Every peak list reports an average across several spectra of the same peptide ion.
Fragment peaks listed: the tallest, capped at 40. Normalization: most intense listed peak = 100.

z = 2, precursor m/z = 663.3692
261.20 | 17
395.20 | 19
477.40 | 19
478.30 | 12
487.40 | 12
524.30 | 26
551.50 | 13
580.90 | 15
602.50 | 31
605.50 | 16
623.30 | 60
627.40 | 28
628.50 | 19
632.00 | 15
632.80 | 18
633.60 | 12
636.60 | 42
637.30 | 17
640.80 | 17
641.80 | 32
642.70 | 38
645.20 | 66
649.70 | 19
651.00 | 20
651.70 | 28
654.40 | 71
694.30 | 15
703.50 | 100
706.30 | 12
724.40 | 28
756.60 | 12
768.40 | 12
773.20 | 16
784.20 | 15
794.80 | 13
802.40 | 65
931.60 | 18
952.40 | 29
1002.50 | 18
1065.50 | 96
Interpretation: Q(pyro)LVAEVTDLINK
Reliability: 99%
Other candidates: n/a
Mods: cyclisation to pyroglutamate on Q1
Monoisotopic mass: 1324.7238 Da
Explained intensity: 54%
Bonds covered: 9 of 11
Source protein: Uncharacterized acyltransferase C1718.04 (SPBC1718.04, Q9P7P0)
Taxon: Schizosaccharomyces pombe
Fragment annotation: 261.20 y2+; 487.40 y4+; 602.50 y5+; 703.50 y6+; 802.40 y7+; 931.60 y8+; 1002.50 y9+; 551.50 y10++; 395.20 b4+; 524.30 b5+; 623.30 b6+; 724.40 b7+; 952.40 b9+; 1065.50 b10+; 706.30 b7-H2O+; 654.40 prec-H2O++

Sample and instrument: The material is from Schizosaccharomyces pombe. Dissociation method: CID. Fragment tolerance: 0.5 m/z.